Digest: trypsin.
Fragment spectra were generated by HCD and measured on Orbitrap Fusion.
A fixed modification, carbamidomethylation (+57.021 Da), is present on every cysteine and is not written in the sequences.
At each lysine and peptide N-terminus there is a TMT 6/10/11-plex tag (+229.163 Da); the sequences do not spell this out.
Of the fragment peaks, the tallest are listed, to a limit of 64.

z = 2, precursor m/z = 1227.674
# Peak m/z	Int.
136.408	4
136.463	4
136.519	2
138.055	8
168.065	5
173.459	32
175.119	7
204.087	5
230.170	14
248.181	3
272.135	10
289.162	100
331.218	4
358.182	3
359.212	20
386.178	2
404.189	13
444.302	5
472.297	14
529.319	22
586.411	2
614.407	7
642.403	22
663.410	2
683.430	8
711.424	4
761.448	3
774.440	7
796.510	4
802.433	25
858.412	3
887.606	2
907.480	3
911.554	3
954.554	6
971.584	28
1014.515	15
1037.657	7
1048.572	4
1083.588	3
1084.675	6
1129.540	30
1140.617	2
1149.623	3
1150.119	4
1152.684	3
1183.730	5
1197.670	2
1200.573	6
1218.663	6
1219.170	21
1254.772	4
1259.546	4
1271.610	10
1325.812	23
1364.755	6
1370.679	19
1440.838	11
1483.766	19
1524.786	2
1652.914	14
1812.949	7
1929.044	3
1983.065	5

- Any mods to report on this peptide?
  Yes. What should be reported: deamidation on N16.

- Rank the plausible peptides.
  ELGICPDDAAVIPIKN(+0.98)NR [very high]

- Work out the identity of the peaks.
  - y1, 175.119
- whole tag, 230.170
- y2-NH3, 272.135
- y2, 289.162
- a1, 331.218
- b1, 359.212
- y3-H2O, 386.178
- y3, 404.189
- a2, 444.302
- b2, 472.297
- b3, 529.319
- a4, 614.407
- b4, 642.403
- y10++, 663.410
- internal PIKN(+0.98), 683.430
- y4, 761.448
- a5, 774.440
- b5, 802.433
- y6-NH3, 954.554
- y6, 971.584
- b7, 1014.515
- y17++, 1048.572
- b16++, 1083.588
- y7, 1084.675
- b8, 1129.540
- b17++, 1140.617
- y8, 1183.730
- b9, 1200.573
- prec-H2O++, 1218.663
- prec-NH3++, 1219.170
- y9, 1254.772
- b10, 1271.610
- y10, 1325.812
- b11, 1370.679
- y11, 1440.838
- b12, 1483.766
- y13, 1652.914
- y14, 1812.949
- y16, 1983.065

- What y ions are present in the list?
  y1, y2, y3, y4, y6, y7, y8, y9, y10, y11, y13, y14, y16 and y17.

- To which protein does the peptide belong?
  Prolactin-inducible protein (PIP, P12273), residues 119 to 136.

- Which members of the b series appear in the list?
  b1, b2, b3, b4, b5, b7, b8, b9, b10, b11, b12, b16 and b17.